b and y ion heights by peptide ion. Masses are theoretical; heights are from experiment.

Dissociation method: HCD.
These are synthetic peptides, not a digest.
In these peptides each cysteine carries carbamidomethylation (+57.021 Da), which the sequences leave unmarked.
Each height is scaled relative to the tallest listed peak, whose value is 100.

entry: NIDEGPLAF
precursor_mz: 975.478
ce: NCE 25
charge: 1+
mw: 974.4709
mz: [228.134, 237.123, 343.161, 447.260, 472.204, 504.282, 529.225, 626.278, 633.324, 739.362, 748.351, 810.399, 861.435]
I: [11, 3, 7, 77, 12, 56, 16, 14, 15, 43, 21, 100, 3]
label: ["b2", "y2", "b3", "y4", "b4", "y5", "b5", "b6", "y6", "b7", "y7", "b8", "y8"]

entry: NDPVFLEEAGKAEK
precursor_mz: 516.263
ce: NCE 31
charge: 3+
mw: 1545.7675
mz: [147.113, 230.077, 276.155, 302.177, 327.130, 347.193, 366.698, 431.219, 475.287, 487.761, 532.309, 561.295, 603.346, 610.830, 659.356, 716.870, 732.389, 861.431, 974.515, 1121.584, 1220.652]
I: [20, 49, 5, 6, 4, 11, 3, 10, 5, 29, 22, 100, 24, 38, 86, 5, 35, 66, 37, 54, 6]
label: ["y1", "b2", "y2", "y6^2", "b3", "y3", "y7^2", "y8^2", "y4", "y9^2", "y5", "y10^2", "y6", "y11^2", "y12^2", "y13^2", "y7", "y8", "y9", "y10", "y11"]

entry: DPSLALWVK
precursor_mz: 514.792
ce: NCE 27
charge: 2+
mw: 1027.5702
mz: [147.113, 213.087, 246.181, 300.119, 408.753, 413.203, 432.261, 457.279, 484.240, 545.345, 597.324, 616.382, 729.466, 783.404, 816.498, 882.472, 913.551]
I: [15, 31, 14, 30, 4, 7, 23, 61, 11, 27, 9, 100, 40, 6, 79, 3, 3]
label: ["y1", "b2", "y2", "b3", "y7^2", "b4", "y3", "y8^2", "b5", "y4", "b6", "y5", "y6", "b7", "y7", "b8", "y8"]

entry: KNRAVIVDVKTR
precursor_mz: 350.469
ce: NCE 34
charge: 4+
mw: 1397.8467
mz: [175.119, 202.634, 252.169, 276.167, 285.180, 309.682, 341.722, 359.216, 391.256, 399.246, 404.262, 424.258, 448.769, 470.283, 503.330, 569.352, 618.357, 682.436, 717.425, 896.531]
I: [22, 9, 62, 86, 8, 3, 10, 5, 3, 2, 100, 4, 6, 2, 11, 13, 17, 7, 5, 2]
label: ["y1", "y3^2", "y4^2", "y2", "b5^2", "y5^2", "b6^2", "y6^2", "b7^2", "b3", "y3", "y11^3", "b8^2", "b4", "y4", "b5", "y5", "b6", "y6", "b8"]

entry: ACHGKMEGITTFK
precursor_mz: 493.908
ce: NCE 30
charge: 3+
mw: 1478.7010
mz: [147.113, 232.075, 277.629, 294.181, 343.149, 369.134, 395.229, 407.670, 426.155, 436.181, 492.723, 496.277, 527.784, 543.247, 554.250, 556.294, 593.771, 624.824, 666.382, 685.291, 704.839, 795.425, 814.333, 871.355, 926.465, 984.439, 1054.560, 1111.582, 1186.534]
I: [34, 23, 4, 25, 5, 9, 14, 7, 3, 5, 7, 37, 2, 6, 10, 21, 4, 100, 36, 4, 8, 23, 4, 6, 18, 4, 4, 8, 2]
label: ["y1", "b2", "b5^2", "y2", "b6^2", "b3", "y3", "b7^2", "b4", "b8^2", "b9^2", "y4", "y9^2", "b10^2", "b5", "y10^2", "b11^2", "y11^2", "y6", "b6", "y12^2", "y7", "b7", "b8", "y8", "b9", "y9", "y10", "b11"]